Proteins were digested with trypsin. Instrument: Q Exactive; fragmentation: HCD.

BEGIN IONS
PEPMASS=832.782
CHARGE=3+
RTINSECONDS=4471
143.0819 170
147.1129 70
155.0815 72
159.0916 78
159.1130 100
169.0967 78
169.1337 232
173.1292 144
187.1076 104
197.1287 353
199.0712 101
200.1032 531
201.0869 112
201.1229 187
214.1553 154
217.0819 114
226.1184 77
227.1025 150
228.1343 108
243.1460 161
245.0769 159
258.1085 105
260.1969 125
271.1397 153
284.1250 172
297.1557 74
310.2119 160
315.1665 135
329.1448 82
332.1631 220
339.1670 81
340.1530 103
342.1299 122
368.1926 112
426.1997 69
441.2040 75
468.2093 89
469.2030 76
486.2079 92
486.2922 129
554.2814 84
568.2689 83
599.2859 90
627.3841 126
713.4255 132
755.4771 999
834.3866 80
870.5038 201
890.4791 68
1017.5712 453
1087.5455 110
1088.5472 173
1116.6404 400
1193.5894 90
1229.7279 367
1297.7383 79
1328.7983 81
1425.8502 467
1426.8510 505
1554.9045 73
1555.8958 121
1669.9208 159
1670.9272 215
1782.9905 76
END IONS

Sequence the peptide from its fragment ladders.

The precursor appears at m/z 832.782 with charge 3+; its neutral mass is 2495.324 Da.

y ladder from the C-terminus, baseline water + proton = 19.018:
y1 147.1129: +128.0951 = K
y2 260.1969: +113.0840 = L/I
y4 486.2922: +226.0953 = possibly E + P (order not shown)
y6 755.4771: +269.1849 = possibly L/I + R (order not shown)
y7 870.5038: +115.0267 = D
y8 1017.5712: +147.0674 = F
y9 1116.6404: +99.0692 = V
y10 1229.7279: +113.0875 = L/I
y11 1328.7983: +99.0704 = V
y12 1425.8502: +97.0519 = P
y13 1554.9045: +129.0543 = E
y14 1669.9208: +115.0163 = D
y15 1782.9905: +113.0697 = L/I
From: last y ion; to: whole peptide (MH+); difference: 713.34 = a gap, left open

b ions: N-terminus first, starting mass one proton (1.007):
b2 143.0819: +142.0746 = maybe A + A
b3 200.1032: +57.0213 = G
b4 271.1397: +71.0365 = A

From b 271.1397, y 1782.9905 and the neutral mass: 443.21 = a gap, left open

The steps fix {142.0746}GA{443.21}LDEPVLVFD{269.1849}{226.0953}LK, where a mass stands for residues that they leave open. Each L may be isoleucine.

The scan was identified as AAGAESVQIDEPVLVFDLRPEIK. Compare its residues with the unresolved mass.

- AA: calculated 142.074, observed 142.0746
- ESVQ: calculated 443.202, observed 443.21
- LR: calculated 269.185, observed 269.1849
- PE: calculated 226.095, observed 226.0953
Its calculated mass is 2495.327 Da, and the precursor gives 2495.324.

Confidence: 0.99
Fragment matches:
- y1, 147.1129
- y2, 260.1969
- y4, 486.2922
- y6, 755.4771
- y7, 870.5038
- y8, 1017.5712
- y9, 1116.6404
- y10, 1229.7279
- y11, 1328.7983
- y12, 1425.8502
- y12++, 713.4255
- y13, 1554.9045
- y14, 1669.9208
- y15, 1782.9905
- b2, 143.0819
- b3, 200.1032
- b4, 271.1397
- b6-H2O, 469.2030
- b7-H2O, 568.2689
- a4, 243.1460
- int. SV-CO, 159.1130
- int. SV-H2O, 169.0967
- int. PV-CO, 169.1337
- int. SV, 187.1076
- int. PV, 197.1287
- int. ES-H2O, 199.0712
- int. AE, 201.0869
- int. ES, 217.0819
- int. EP, 227.1025
- int. VQ, 228.1343
- int. DE, 245.0769
- int. GAE, 258.1085
- int. SVQ-H2O, 297.1557
- int. PVL, 310.2119
- int. SVQ, 315.1665
- int. AGAE, 329.1448
- int. DEP, 342.1299
- y12 13C, 1426.8510
- y13 13C, 1555.8958
- y14 13C, 1670.9272